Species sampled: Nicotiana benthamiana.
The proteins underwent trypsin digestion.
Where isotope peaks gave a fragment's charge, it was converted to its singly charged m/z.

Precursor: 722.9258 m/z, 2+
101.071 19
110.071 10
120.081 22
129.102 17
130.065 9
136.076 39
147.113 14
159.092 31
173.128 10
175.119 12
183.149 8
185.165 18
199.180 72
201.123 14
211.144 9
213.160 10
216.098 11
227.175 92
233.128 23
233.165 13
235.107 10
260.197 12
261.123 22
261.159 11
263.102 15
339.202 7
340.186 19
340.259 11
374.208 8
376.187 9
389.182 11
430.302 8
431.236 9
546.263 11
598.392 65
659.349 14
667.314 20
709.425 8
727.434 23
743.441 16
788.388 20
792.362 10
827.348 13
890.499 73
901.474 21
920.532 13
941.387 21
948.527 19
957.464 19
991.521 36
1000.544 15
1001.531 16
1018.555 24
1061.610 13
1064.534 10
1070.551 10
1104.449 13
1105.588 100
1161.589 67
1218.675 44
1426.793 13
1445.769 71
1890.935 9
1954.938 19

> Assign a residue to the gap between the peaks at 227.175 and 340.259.
The two peaks differ by 113.084; this matches leucine or isoleucine (L/I), residue mass 113.084.

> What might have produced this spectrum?
LLLSQYEPAGILK
Estimated confidence: near certain

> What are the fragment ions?
y1 = 147.113; y2 = 260.197; y4 = 430.302; y6 = 598.392; y7 = 727.434; y8 = 890.499; y9 = 1018.555; y10 = 1105.588; y11 = 1218.675; b2 = 227.175; b3 = 340.259; y1-H2O = 129.102; y7-H2O = 709.425; y9-H2O = 1000.544; y9-NH3 = 1001.531; a2 = 199.180; internal LS-CO = 173.128; internal LS = 201.123; internal SQ = 216.098; internal PAGI = 339.202; imm Q = 101.071; imm Y = 136.076

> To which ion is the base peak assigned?
m/z 1105.588 corresponds to y10, i.e. the last 10 residues (SQYEPAGILK), charge 1+.